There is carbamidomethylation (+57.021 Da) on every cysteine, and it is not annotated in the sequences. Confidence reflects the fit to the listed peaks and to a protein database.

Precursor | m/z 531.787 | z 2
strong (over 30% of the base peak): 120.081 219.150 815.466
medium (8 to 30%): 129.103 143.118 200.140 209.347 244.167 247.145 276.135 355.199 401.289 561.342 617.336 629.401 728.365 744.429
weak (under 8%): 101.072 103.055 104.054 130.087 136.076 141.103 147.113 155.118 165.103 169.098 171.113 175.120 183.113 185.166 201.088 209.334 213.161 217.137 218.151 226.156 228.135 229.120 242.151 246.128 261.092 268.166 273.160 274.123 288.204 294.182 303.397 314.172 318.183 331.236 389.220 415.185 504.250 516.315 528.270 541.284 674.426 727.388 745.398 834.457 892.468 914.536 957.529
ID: GLFQIMEPK, probability 99%
PTMs: none
Theoretical neutral mass: 1061.5580 Da
Explained intensity: 43%
Bonds covered: 6 of 8
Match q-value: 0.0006
From protein: V-type proton ATPase subunit E (Vha26, P54611)
Protein's organism: Drosophila melanogaster
Measured neutral mass: 1061.559 Da
Specificity: one end was not made by the enzyme
Order taken from the database: G1-L2, M6-E7
Explained peaks:
imm. Q: 101.072
imm. M: 104.054
imm. F: 120.081
y1-18: 129.103
y1-17: 130.087
a2: 143.118
y1: 147.113
b2: 171.113
y2-18: 226.156
y2: 244.167
b3: 318.183
y3-18: 355.199
internal LFQ: 389.220
y4: 504.250
y5: 617.336
y6-18: 727.388
y6-17: 728.365
y6: 745.398
y7: 892.468

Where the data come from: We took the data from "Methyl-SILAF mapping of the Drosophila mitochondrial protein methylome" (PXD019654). Sample: Drosophila melanogaster. The enzyme used for digestion was trypsin. The spectra were recorded with HCD fragmentation.